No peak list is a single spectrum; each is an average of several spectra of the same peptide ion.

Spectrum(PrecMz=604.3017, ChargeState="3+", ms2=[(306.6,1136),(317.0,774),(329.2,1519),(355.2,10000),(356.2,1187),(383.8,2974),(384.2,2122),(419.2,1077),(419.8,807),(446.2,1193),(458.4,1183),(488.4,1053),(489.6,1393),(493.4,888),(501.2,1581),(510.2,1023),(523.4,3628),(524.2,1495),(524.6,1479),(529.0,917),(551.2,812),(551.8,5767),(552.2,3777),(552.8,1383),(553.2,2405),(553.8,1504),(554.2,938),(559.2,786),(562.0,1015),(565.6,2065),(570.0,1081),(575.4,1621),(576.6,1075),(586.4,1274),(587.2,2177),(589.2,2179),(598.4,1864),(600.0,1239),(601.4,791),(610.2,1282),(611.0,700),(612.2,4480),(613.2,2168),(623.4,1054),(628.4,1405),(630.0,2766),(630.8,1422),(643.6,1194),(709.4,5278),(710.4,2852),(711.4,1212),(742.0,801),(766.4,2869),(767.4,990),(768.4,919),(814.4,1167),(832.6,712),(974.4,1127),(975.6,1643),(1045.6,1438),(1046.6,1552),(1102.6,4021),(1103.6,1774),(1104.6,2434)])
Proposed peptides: {"GPPGPM[Oxidation]GPPGLAGPPGEPGR": "strong"}
PTMs: oxidation on M6; Chemical formula: C79H123N23O24S; Theoretical neutral mass: 1809.8832 Da; Intensity explained: 52%; Bond coverage: 8 of 19; Stretches of unproven order: G1-M6, P9-L11, P15-E17, P18-R20
Fragment matches:
m/z 329.2: y3
m/z 355.2: y7²⁺
m/z 383.8: y8²⁺
m/z 419.2: y9²⁺
m/z 523.4: b12²⁺
m/z 551.8: b13²⁺
m/z 598.4: parent-H2O³⁺
m/z 601.4: y13²⁺
m/z 610.2: b7
m/z 612.2: y6
m/z 613.2: y6 isotope
m/z 630.0: y14²⁺
m/z 709.4: y7
m/z 710.4: y7 isotope
m/z 742.0: b17²⁺
m/z 766.4: y8
m/z 767.4: y8 isotope
m/z 974.4: b11
m/z 1045.6: b12
m/z 1102.6: b13
m/z 1103.6: b13 isotope
m/z 1104.6: y12

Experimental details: The biological material was derived from Danio rerio. The technique used to fragment the peptides was CID. Fragment masses are of low resolution, good to about 0.5 m/z.